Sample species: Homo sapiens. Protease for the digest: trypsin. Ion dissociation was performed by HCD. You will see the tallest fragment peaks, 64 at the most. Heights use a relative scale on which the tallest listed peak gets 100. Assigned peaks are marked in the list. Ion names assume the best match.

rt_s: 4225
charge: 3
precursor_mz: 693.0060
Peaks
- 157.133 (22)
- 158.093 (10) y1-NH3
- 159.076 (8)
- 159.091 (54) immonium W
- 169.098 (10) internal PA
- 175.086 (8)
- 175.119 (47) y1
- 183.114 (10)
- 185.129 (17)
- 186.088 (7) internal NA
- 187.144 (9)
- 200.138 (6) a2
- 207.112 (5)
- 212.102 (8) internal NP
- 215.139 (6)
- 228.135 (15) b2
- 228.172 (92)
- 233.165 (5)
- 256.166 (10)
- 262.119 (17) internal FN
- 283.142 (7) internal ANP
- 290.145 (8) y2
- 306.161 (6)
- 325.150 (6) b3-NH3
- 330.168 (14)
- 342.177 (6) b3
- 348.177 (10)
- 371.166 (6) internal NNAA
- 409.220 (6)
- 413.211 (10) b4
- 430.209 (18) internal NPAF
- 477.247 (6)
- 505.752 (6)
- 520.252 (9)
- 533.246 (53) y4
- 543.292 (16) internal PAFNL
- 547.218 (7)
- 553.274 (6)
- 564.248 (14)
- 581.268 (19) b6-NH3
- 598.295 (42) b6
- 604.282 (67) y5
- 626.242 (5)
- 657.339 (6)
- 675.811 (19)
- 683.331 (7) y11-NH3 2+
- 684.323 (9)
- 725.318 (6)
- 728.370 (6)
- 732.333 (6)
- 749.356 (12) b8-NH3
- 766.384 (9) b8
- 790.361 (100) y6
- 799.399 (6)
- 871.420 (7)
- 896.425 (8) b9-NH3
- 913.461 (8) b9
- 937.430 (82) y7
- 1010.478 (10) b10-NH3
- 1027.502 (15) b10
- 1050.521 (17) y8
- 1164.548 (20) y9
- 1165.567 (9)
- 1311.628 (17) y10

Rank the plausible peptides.
LNNAANPAFNLFWAGWDR
ID confidence: 99%

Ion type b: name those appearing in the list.
b2, b3, b4, b6, b8, b9 and b10.

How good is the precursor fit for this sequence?
The theoretical value, m/z 693.0061, yields a relative error of -0.2 ppm.